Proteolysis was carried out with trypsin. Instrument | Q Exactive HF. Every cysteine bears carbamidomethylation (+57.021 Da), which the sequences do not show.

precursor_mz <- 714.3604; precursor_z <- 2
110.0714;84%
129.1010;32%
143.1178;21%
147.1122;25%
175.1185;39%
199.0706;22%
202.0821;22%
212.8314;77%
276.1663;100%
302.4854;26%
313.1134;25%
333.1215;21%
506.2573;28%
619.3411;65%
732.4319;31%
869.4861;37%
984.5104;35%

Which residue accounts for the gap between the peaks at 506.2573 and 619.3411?
Subtraction gives 113.0838, which matches the residue mass of leucine or isoleucine (L/I) (113.0841).

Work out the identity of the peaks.
110.0714: Imm-H, 175.1185: y1, 199.0706: b2-H2O, 202.0821: int SN, 276.1663: y2, 313.1134: b3-H2O, 506.2573: y4, 619.3411: y5, 732.4319: y6, 869.4861: y7, 984.5104: y8

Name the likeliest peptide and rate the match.
(ac)-SSNIDHLLTETR
Confidence: 99%

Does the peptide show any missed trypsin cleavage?
It has none.

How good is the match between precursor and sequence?
+0.7 ppm, based on a calculated m/z of 714.3599.